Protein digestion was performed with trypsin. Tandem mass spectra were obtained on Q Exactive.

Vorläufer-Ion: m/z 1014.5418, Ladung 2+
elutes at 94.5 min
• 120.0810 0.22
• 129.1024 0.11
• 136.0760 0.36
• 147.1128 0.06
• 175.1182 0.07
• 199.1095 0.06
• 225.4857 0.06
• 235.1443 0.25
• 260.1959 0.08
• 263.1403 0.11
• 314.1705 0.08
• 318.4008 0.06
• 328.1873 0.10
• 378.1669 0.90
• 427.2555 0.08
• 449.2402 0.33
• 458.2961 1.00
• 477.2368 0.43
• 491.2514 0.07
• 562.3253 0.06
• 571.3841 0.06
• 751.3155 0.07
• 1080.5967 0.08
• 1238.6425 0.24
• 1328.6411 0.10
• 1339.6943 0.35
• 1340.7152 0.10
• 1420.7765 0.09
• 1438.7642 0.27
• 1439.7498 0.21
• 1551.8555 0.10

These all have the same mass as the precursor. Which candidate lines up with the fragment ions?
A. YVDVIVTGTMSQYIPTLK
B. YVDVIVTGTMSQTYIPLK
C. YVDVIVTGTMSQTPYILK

Pick A, YVDVIVTGTMSQYIPTLK.

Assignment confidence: 99%
Peak labels: y1-H2O 129.10, immonium Y 136.08, y1 147.11, int. PT 199.11, a2 235.14, y2 260.20, b2 263.14, int. VDV 314.17, int. DVI 328.19, b3 378.17, int. VDVI 427.26, a4 449.24, y4 458.30, b4 477.24, y5 571.38, y9 1080.60, y11 1238.64, y12 1339.69, y13-H2O 1420.78, y13 1438.76, y14 1551.86